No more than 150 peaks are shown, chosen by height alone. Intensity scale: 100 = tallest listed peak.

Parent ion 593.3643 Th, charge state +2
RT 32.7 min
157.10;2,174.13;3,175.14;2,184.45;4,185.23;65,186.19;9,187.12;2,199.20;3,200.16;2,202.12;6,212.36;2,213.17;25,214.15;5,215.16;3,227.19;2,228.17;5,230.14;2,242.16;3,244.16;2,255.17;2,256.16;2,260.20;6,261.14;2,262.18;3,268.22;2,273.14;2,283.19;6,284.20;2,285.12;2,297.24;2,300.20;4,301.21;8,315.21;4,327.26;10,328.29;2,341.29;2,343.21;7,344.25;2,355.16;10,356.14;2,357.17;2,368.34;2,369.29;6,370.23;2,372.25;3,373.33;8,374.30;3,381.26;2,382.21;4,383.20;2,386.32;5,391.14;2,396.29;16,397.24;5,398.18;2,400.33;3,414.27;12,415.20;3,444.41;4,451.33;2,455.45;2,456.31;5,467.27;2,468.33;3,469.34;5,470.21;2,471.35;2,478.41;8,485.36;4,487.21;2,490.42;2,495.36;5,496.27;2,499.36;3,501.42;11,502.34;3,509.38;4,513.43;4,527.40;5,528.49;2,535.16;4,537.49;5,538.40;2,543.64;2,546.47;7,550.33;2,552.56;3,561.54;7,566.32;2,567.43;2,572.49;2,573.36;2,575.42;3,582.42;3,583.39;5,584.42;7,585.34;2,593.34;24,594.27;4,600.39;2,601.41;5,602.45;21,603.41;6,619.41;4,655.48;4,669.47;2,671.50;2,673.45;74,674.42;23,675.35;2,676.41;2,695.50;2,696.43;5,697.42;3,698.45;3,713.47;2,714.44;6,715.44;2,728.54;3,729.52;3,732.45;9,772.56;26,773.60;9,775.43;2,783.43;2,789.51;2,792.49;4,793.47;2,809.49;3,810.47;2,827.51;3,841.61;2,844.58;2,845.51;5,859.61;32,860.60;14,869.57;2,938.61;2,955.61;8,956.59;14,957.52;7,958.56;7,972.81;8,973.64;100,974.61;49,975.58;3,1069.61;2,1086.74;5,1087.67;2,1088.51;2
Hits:
  VINSVATGALLK [99%]
Modifications: none; Molecular formula: C53H96N14O16; Calculated mass: 1184.7129 Da; Mass error: +1.0 ppm; Share of listed intensity explained: 59%; Bond coverage: 10 of 11; Measured neutral mass: 1184.714 Da; Order taken from the database: L11-K12
Matched peaks:
m/z 260.20: y2
m/z 373.33: y3
m/z 444.41: y4
m/z 501.42: y5
m/z 602.45: y6
m/z 673.45: y7
m/z 772.56: y8
m/z 859.61: y9
m/z 973.64: y10
m/z 1086.74: y11
m/z 213.17: b2
m/z 327.26: b3
m/z 414.27: b4
m/z 513.43: b5
m/z 655.48: y7-H2O
m/z 841.61: y9-H2O
m/z 955.61: y10-H2O
m/z 956.59: y10-NH3
m/z 396.29: b4-H2O
m/z 495.36: b5-H2O
m/z 185.23: a2
m/z 386.32: a4
m/z 485.36: a5
m/z 374.30: y3 isotope
m/z 415.20: b4 isotope
m/z 502.34: y5 isotope
m/z 603.41: y6 isotope
m/z 674.42: y7 isotope
m/z 773.60: y8 isotope
m/z 860.60: y9 isotope
m/z 957.52: y10-NH3 isotope
m/z 974.61: y10 isotope
m/z 1087.67: y11 isotope

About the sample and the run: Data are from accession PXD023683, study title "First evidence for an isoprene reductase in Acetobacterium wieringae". Conditions of this sample: organism: enrichment culture (Acetobacterium wieringae and Comamonas sp.); material: cells; medium: H2/bicarbonate minimal medium; treatment: isoprene; time: 10 days. The protease used was trypsin. Peptides were fragmented with HCD and the spectra were recorded on Orbitrap Fusion Lumos. Fragment masses are of low resolution, good to about 0.5 m/z.